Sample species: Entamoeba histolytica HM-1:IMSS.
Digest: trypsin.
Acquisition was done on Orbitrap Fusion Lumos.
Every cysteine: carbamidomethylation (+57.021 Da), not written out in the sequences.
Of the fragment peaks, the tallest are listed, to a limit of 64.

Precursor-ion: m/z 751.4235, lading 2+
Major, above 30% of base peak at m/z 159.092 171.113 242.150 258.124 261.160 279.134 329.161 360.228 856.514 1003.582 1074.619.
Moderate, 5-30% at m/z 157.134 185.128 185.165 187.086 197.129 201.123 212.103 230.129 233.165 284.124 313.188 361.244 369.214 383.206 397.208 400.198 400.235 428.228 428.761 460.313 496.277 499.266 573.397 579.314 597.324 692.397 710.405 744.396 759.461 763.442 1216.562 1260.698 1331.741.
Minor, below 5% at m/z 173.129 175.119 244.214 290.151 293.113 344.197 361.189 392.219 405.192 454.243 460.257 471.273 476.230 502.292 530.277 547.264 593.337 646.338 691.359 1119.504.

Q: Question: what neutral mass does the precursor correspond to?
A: 1500.832 Da, from (m/z − 1.00728) × 2.

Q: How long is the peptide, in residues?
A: It contains 14 residues.

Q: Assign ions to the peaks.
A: 361.244 [y(3)+]; 460.313 [y(4)+]; 573.397 [y(5)+]; 759.461 [y(7)+]; 856.514 [y(8)+]; 428.761 [y(8)++]; 1003.582 [y(9)+]; 502.292 [y(9)++]; 1074.619 [y(10)+]; 1260.698 [y(11)+]; 1331.741 [y(12)+]; 171.113 [b(2)+]; 242.150 [b(3)+]; 428.228 [b(4)+]; 499.266 [b(5)+]; 646.338 [b(6)+]; 400.235 [a(4)+]; 471.273 [a(5)+]; 173.129 [int(VT-CO)]; 201.123 [int(VT)]; 230.129 [int(AW-CO)]; 258.124 [int(AW)]; 284.124 [int(PGE)]; 329.161 [int(AWA)]; 397.208 [int(PGEI)]; 405.192 [int(WAF)]; 476.230 [int(AWAF)]; 496.277 [int(PGEIV)]; 597.324 [int(PGEIVT)]; 159.092 [imm(W)]

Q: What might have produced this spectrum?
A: AVAWAFPGEIVTIK (almost certain)